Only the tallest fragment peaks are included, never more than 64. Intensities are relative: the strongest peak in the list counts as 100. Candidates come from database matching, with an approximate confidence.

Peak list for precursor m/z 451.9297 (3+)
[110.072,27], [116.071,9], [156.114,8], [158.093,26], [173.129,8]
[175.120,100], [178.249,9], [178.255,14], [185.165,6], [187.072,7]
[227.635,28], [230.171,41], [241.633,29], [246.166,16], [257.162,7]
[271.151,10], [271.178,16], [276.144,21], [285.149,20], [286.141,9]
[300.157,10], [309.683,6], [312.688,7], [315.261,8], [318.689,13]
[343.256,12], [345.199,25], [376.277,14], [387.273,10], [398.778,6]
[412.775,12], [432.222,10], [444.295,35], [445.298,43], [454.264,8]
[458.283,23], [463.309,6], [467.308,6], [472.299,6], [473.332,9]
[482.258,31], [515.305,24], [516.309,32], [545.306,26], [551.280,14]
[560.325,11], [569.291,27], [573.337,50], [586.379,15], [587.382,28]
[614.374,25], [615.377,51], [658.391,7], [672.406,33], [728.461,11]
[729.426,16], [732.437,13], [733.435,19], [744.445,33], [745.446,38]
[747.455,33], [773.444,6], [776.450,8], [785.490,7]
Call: (+229.16)-DHSLVGELVR - 99%
Chemical formula: C56[13C]4H101N16[15N]O18 | Calculated mass: 1352.7615 Da | Precursor error: +4.3 ppm | Explained intensity: 40% | Bond coverage: 7 of 9 | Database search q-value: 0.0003 | Species: Desulfitobacterium hafniense | Observed mass: 1352.767 Da
Fragment ions:
[110.072,27] [imm(H)], [116.071,9] [?], [156.114,8] [?], [158.093,26] [y1-NH3], [173.129,8] [?]
[175.120,100] [y1], [178.249,9] [?], [178.255,14] [?], [185.165,6] [?], [187.072,7] [?]
[227.635,28] [?], [230.171,41] [intact tag], [241.633,29] [b2(2+)], [246.166,16] [?], [257.162,7] [y2-NH3]
[271.151,10] [?], [271.178,16] [?], [276.144,21] [b3-H2O(2+)], [285.149,20] [b3(2+)], [286.141,9] [int VGE]
[300.157,10] [int GEL], [309.683,6] [?], [312.688,7] [?], [315.261,8] [?], [318.689,13] [?]
[343.256,12] [?], [345.199,25] [b1], [376.277,14] [?], [387.273,10] [y3], [398.778,6] [?]
[412.775,12] [?], [432.222,10] [?], [444.295,35] [?], [445.298,43] [?], [454.264,8] [a2]
[458.283,23] [?], [463.309,6] [?], [467.308,6] [?], [472.299,6] [?], [473.332,9] [?]
[482.258,31] [b2], [515.305,24] [?], [516.309,32] [?], [545.306,26] [?], [551.280,14] [b3-H2O]
[560.325,11] [?], [569.291,27] [b3], [573.337,50] [y5], [586.379,15] [?], [587.382,28] [?]
[614.374,25] [?], [615.377,51] [?], [658.391,7] [?], [672.406,33] [y6], [728.461,11] [?]
[729.426,16] [?], [732.437,13] [?], [733.435,19] [?], [744.445,33] [?], [745.446,38] [?]
[747.455,33] [?], [773.444,6] [?], [776.450,8] [?], [785.490,7] [y7]

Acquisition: Source organism: Desulfitobacterium hafniense DCB-2. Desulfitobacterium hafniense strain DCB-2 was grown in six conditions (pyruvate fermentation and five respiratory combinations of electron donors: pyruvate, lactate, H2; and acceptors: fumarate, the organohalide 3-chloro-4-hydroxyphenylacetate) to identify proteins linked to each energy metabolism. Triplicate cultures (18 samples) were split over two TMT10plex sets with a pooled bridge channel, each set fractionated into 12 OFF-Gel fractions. Recorded for this sample: strain: DCB-2; material: cells; extract: OFF-Gel peptide fraction; fraction: 03. Enzyme: trypsin. Fragmentation was carried out by HCD, with Orbitrap Fusion Lumos as the instrument.